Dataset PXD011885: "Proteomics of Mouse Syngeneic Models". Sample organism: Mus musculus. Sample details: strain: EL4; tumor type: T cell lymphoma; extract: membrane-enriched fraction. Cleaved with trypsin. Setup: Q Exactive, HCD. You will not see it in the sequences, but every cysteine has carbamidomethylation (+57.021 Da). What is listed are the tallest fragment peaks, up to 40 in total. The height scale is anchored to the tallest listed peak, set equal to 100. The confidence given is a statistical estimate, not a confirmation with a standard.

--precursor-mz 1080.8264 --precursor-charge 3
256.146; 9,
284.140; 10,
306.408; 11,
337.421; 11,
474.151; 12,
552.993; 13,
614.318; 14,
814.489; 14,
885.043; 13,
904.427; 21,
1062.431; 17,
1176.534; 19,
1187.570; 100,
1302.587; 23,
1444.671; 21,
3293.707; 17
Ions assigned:
| m/z | ion |
|---|---|
| 904.43 | y7 |
| 1187.57 | y9 |
| 1302.59 | y10 |
| 1444.67 | y12 |
| 1062.43 | b9 |
| 284.14 | internal PW |
Matches:
- RDAANCWTSLLESEYAADPWVQDQMQR: tentative, 60%